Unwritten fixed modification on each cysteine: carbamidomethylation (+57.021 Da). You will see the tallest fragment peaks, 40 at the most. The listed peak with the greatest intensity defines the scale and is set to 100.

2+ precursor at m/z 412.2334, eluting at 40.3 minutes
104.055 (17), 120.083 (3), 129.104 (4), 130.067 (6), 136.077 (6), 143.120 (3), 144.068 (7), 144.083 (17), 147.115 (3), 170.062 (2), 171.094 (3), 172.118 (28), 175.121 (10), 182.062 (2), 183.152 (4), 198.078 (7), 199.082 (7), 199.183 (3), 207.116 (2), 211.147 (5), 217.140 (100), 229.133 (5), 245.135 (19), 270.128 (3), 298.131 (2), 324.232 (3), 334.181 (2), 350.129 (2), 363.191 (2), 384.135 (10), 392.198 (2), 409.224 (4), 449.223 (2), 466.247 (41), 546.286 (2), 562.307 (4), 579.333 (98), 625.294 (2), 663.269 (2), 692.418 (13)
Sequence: MIIGYAR
Match confidence: 99%
PTMs: none; Formula: C37H62N10O9S; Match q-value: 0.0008
Assigned peaks:
104.055 17 immonium M
120.083 3 unassigned
129.104 4 unassigned
130.067 6 unassigned
136.077 6 immonium Y
143.120 3 unassigned
144.068 7 unassigned
144.083 17 unassigned
147.115 3 unassigned
170.062 2 unassigned
171.094 3 unassigned
172.118 28 unassigned
175.121 10 y1
182.062 2 unassigned
183.152 4 unassigned
198.078 7 unassigned
199.082 7 unassigned
199.183 3 unassigned
207.116 2 unassigned
211.147 5 unassigned
217.140 100 a2
229.133 5 y2-NH3
245.135 19 b2
270.128 3 unassigned
298.131 2 unassigned
324.232 3 unassigned
334.181 2 int(IGY)
350.129 2 unassigned
363.191 2 unassigned
384.135 10 unassigned
392.198 2 y3-NH3
409.224 4 y3
449.223 2 y4-NH3
466.247 41 y4
546.286 2 unassigned
562.307 4 y5-NH3
579.333 98 y5
625.294 2 unassigned
663.269 2 unassigned
692.418 13 y6

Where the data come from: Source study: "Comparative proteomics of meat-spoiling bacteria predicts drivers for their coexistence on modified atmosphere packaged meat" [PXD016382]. The digesting enzyme was trypsin. The spectra come from Q Exactive HF-X, and fragmentation was by HCD.